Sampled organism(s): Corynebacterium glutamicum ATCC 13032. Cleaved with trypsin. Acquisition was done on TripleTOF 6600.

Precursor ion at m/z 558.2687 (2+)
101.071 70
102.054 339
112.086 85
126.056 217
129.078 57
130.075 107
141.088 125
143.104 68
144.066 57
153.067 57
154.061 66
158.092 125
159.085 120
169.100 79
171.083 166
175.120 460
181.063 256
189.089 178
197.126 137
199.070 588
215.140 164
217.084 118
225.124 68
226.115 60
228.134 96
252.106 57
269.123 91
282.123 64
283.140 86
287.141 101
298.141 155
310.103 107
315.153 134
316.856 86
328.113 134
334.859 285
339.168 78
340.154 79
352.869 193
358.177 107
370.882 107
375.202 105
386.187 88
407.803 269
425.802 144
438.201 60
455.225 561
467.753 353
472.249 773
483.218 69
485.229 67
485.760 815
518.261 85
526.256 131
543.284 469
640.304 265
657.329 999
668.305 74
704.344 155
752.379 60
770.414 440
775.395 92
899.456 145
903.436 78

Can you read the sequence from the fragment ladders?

The precursor ion (m/z 558.2687, charge 2+) has a neutral mass of 1114.523 Da.

Series: y; read from: C-terminus; start: water plus a proton (19.018):
y1 175.120: +156.102 = R
y3 375.202: +200.082 = a gap, perhaps A + E
y4 472.249: +97.047 = P
y5 543.284: +71.035 = A
y6 657.329: +114.045 = N
y7 770.414: +113.085 = L/I
y8 899.456: +129.042 = E
MH+ - last y ion: 216.07 = a gap, perhaps C + L/I, or D + T, or E + S

The steps fix (216.07 Da)ELNAP(200.082 Da)R, where a mass stands for residues that they leave open. L = Leu or Ile.

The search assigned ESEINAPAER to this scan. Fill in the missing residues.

216.07: ES, 216.075 by calculation
200.082: AE, 200.080 by calculation
The peptide's calculated mass is 1114.525 Da.

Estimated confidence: near certain, 99%
Annotated peaks:
102.054,a1
112.086,imm. R-NH3
158.092,y1-NH3
175.120,y1
189.089,a2
199.070,b2-H2O
217.084,b2
228.134,int IN
283.140,int NAP
298.141,int PAE
328.113,b3-H2O
358.177,y3-NH3
375.202,y3
455.225,y4-NH3
472.249,y4
485.229,y9-NH3(2+)
526.256,y5-NH3
543.284,y5
640.304,y6-NH3
657.329,y6
770.414,y7
899.456,y8